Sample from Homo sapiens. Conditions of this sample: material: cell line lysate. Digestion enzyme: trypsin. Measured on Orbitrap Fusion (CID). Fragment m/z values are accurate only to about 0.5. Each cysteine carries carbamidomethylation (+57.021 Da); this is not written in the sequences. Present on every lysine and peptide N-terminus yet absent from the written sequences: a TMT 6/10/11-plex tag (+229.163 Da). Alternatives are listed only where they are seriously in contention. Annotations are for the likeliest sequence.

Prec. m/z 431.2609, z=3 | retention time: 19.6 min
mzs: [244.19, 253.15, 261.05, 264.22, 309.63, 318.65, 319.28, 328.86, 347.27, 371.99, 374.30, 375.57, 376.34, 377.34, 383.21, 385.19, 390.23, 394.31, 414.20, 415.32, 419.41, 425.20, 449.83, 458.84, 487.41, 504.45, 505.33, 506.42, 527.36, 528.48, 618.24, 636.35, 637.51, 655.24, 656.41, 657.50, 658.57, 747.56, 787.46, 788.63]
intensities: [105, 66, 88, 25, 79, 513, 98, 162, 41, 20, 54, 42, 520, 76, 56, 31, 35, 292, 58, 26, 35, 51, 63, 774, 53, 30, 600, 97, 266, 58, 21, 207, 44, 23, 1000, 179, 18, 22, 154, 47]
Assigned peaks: y1+ = 376.34; y2+ = 505.33; y2++ = 253.15; y3+ = 636.35; y3++ = 318.65; y4++ = 383.21; b2+ = 414.20; b3+ = 527.36; b4+ = 656.41; b4++ = 328.86; b5+ = 787.46; b5++ = 394.31; b6++ = 458.84; b5-H2O++ = 385.19; y1+ isotope = 377.34; y2+ isotope = 506.42; b3+ isotope = 528.48; y3+ isotope = 637.51; b4+ isotope = 657.50; b5+ isotope = 788.63
Shortlist:
  ALIEMEK (0.99)
Error: -1.1 ppm
Taxon: Homo sapiens
Observed mass: 1290.761 Da
Order not fixed by the main ion series: A1-L2